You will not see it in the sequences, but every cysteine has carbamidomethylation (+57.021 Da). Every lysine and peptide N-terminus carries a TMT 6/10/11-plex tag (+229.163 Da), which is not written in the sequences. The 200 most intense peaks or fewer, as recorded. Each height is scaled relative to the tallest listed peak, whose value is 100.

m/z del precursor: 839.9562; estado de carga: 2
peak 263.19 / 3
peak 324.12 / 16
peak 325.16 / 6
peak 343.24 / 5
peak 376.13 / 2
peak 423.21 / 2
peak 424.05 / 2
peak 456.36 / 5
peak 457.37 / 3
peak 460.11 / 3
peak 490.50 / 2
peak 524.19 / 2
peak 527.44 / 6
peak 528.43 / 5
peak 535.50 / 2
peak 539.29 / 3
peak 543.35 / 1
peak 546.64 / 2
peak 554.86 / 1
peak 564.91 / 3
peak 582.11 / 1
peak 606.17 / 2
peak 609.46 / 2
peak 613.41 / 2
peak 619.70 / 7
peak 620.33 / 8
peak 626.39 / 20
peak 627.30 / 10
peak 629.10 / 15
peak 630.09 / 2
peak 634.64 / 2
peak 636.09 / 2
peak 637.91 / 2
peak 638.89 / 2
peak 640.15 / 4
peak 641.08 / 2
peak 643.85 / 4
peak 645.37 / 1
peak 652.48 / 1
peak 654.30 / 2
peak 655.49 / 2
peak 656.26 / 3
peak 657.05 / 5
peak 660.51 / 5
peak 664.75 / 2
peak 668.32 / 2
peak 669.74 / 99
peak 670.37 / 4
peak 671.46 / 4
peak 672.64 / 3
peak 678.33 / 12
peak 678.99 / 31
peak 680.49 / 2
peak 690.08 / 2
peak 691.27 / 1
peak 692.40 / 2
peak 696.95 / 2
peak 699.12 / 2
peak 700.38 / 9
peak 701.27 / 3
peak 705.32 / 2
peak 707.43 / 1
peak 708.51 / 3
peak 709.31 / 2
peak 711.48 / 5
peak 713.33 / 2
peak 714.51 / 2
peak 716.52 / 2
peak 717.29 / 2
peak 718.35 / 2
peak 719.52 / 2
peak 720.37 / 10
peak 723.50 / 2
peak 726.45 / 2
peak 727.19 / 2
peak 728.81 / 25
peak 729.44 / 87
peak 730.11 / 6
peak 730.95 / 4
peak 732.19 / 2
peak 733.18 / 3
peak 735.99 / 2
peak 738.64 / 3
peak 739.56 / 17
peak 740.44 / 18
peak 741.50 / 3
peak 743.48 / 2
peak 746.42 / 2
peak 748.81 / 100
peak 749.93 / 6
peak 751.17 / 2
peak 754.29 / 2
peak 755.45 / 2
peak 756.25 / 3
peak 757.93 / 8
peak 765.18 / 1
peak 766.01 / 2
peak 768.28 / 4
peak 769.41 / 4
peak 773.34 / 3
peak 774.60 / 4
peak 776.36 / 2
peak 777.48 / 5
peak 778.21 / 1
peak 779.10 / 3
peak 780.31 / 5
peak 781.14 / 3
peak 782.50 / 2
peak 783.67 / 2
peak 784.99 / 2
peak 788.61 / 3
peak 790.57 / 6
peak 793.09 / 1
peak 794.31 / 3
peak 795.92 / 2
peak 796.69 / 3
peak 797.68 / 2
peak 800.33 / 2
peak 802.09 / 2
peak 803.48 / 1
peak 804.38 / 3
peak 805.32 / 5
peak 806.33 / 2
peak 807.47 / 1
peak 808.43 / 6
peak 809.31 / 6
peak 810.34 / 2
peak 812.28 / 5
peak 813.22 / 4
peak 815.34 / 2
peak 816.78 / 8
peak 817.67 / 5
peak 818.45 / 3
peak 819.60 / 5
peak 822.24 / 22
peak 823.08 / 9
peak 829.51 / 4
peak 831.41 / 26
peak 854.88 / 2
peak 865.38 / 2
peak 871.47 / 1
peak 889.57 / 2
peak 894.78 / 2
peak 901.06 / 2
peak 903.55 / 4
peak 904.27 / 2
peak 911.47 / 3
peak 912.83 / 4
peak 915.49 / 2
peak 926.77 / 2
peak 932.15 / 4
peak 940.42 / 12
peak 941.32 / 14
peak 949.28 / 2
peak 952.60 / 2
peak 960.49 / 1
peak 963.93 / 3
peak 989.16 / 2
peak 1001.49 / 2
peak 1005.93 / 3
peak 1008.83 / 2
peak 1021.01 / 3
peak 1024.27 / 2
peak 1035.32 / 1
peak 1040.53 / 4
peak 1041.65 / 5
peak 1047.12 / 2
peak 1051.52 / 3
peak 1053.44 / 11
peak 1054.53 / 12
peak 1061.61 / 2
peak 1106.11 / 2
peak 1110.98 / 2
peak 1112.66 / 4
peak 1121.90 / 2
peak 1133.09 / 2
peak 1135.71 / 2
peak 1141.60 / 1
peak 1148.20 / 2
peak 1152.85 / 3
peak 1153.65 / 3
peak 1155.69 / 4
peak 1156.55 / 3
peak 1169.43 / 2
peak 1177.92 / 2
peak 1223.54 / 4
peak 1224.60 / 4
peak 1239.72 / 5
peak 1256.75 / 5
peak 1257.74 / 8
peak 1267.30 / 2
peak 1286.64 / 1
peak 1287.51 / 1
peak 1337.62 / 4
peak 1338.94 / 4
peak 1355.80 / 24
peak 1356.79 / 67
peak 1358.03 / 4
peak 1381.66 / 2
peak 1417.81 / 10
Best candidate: LIAVIGDEDTVTGF [good]
Modified residues: only the fixed ones
Molecular formula: C73[13C]4H124N15[15N]O25
Precursor error: -3.0 ppm
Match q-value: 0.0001
Protein: V-type proton ATPase subunit F (Atp6v1f, P50408)
Protein positions: 7-20
Observed mass: 1677.898 Da
Order not fixed by the main ion series: G6-D7, T12-F14
Assignments: y3 (324.12); b1 (343.24); b2 (456.36); b3 (527.44); b4 (626.39); b4 13C (627.30); a5 (711.48); b5 (739.56); y7 (768.28); y8-18 (865.38); y9 (940.42); b8 (1040.53); y10 (1053.44); b9 (1155.69); b9 13C (1156.55); y12 (1223.54); y12 13C (1224.60); b10 (1256.75); b11 (1355.80)

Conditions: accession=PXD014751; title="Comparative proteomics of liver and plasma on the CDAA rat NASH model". Organism of origin: Rattus norvegicus. Recorded for this sample: strain: Han Wistar (RjHan:WI); time: 12 weeks on diet; diet: CDAA and CSAA animals mixed in one TMT plex. Protein digestion was performed with trypsin. Mass spectrometer Orbitrap Fusion Lumos, fragmentation CID. MS2 resolution: low (0.5 m/z tolerance).